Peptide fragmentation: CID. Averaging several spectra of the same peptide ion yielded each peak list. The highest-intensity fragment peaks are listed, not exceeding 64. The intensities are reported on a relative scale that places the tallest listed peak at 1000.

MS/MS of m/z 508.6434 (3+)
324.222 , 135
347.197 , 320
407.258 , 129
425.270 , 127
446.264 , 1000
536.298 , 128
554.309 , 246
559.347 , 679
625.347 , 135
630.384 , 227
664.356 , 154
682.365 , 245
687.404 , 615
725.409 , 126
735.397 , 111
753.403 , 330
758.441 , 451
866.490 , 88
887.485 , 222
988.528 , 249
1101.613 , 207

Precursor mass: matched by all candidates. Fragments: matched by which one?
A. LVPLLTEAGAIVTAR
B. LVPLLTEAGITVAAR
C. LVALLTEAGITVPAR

A fits best.

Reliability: high
Fragment annotation:
324.222  PLL internal
347.197  y3
425.270  PLLT internal
446.264  y4
554.309  PLLTE internal
559.347  y5
625.347  PLLTEA internal
630.384  y6
687.404  y7
758.441  y8
887.485  y9
988.528  y10
1101.613  y11